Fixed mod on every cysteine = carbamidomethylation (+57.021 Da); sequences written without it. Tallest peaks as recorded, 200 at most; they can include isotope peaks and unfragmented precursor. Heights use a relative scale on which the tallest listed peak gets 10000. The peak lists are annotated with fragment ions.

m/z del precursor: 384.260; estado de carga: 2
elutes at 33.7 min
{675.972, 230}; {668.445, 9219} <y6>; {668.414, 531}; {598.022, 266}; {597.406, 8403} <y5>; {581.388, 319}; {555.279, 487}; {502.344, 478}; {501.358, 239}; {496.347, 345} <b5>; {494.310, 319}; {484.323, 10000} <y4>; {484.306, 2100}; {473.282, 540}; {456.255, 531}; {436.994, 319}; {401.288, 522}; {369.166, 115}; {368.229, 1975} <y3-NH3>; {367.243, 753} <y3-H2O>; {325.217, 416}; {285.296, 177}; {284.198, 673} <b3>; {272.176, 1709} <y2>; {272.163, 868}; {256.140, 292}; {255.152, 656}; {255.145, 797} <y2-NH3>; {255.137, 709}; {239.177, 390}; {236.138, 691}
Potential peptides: {"VALVLPR": "99%"}
Calculated monoisotopic mass: 766.5065 Da
Explained intensity: 75%
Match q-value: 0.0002

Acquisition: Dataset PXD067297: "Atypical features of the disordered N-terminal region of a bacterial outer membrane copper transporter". Taxon: Caulobacter vibrioides NA1000. The sample: strain: NA1000; medium: PYE. Cleaved with trypsin. Instrument used: timsTOF Pro.